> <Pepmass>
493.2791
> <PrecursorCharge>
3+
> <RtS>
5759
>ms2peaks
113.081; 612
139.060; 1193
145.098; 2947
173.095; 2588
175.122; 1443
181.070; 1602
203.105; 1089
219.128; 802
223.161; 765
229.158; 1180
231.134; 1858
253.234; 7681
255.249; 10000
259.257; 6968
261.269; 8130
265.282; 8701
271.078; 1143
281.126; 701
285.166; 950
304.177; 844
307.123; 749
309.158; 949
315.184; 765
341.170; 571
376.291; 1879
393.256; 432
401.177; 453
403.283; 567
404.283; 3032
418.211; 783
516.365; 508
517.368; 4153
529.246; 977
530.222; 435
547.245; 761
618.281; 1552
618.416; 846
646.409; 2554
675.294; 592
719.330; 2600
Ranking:
#1 [+304.2071]-VLELTAENER (confidence 0.99)
Chemical formula: C57[13C]7H109N15[15N]2O22 | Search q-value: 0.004 | From protein: CCAAT/enhancer-binding protein (A0A8C2LE83) | Protein positions: 258-267 | Residues the ladder does not order: N8-E9
Interpreted peaks:
y1	175.12
a1	376.29
y3-NH3	401.18
b1	404.28
y3	418.21
b2	517.37
y4-H2O	529.25
y4-NH3	530.22
y4	547.25
y5	618.28
a3	618.42
b3	646.41
y6	719.33

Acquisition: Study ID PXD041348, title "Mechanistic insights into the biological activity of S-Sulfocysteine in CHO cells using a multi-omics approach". The analysed material came from Cricetulus griseus. Sample conditions: run type: fraction series; strain: CHO-K1 GS; material: cells; extract: tryptic peptides, high pH reversed-phase fraction; fraction: fraction 1. Proteins were subjected to digestion with trypsin. Instrument of acquisition: timsTOF Pro.